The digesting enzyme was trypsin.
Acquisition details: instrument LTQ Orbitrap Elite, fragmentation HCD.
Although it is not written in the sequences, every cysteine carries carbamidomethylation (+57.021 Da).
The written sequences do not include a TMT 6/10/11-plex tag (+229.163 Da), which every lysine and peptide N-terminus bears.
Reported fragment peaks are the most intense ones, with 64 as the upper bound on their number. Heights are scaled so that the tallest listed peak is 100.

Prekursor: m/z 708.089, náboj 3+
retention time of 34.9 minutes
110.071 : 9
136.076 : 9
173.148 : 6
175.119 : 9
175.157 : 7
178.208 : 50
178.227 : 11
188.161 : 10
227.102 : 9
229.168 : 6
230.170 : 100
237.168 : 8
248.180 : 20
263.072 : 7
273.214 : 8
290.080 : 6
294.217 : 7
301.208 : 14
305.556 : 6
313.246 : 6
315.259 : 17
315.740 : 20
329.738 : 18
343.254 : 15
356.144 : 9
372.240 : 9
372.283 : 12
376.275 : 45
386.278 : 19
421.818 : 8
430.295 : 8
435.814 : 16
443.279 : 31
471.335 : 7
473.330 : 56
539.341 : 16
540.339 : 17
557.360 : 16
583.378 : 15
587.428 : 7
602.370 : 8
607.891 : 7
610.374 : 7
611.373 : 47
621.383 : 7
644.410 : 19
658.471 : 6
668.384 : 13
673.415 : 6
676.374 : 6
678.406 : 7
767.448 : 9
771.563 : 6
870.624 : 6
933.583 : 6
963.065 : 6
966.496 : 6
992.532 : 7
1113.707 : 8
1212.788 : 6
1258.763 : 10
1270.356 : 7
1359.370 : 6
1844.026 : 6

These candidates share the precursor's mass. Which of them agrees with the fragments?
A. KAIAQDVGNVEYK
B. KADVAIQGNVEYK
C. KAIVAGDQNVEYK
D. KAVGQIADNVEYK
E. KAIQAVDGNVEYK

Option C: KAIVAGDQNVEYK. The counts of b and y ions that match are 12 for A, 10 for B, 17 for C, 10 for D and 12 for E.

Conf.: almost certain
Annotated peaks: 136.08 [immonium Y]; 230.17 [whole tag]; 294.22 [b1++]; 329.74 [b2++]; 376.28 [y1]; 386.28 [b3++]; 435.81 [b4++]; 471.34 [b5++]; 539.34 [y2]; 557.36 [b7++]; 587.43 [b1]; 621.38 [b8++]; 658.47 [b2]; 668.38 [y3]; 678.41 [b9++]; 767.45 [y4]; 771.56 [b3]; 870.62 [b4]; 992.53 [y6-NH3]; 1113.71 [b7]